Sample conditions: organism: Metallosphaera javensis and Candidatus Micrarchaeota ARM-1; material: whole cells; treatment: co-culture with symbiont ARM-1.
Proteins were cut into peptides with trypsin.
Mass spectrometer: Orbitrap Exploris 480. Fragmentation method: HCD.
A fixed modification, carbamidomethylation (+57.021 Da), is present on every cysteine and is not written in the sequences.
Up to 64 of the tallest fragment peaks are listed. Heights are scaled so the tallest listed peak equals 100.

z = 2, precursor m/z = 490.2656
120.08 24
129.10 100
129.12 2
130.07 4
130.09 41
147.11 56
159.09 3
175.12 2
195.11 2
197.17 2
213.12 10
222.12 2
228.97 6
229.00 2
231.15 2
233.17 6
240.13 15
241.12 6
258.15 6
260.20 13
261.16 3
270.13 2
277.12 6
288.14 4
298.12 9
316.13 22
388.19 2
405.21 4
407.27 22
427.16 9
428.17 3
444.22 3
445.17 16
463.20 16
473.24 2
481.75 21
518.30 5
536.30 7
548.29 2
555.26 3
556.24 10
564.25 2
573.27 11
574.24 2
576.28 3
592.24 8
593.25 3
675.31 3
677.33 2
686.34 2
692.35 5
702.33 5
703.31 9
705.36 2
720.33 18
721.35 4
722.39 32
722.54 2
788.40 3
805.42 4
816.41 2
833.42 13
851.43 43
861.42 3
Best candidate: KEWEFIK (prob. 0.75)
Neutral mass: 978.517 Da
What each peak is:
120.08 → immonium F
129.10 → y1-18
130.09 → y1-17
147.11 → y1
159.09 → immonium W
233.17 → FI-28 internal
240.13 → b2-18
241.12 → b2-17
258.15 → b2
260.20 → y2
261.16 → FI internal
277.12 → EF internal
288.14 → EW-28 internal
298.12 → EW-18 internal
316.13 → EW internal
407.27 → y3
444.22 → b3
445.17 → EWE internal
463.20 → WEF internal
481.75 → prec-17^2
518.30 → y4-18
536.30 → y4
555.26 → b4-18
556.24 → b4-17
573.27 → b4
576.28 → WEFI internal
592.24 → EWEF internal
702.33 → b5-18
703.31 → b5-17
705.36 → y5-17
720.33 → b5
722.39 → y5
805.42 → a6
833.42 → b6
851.43 → y6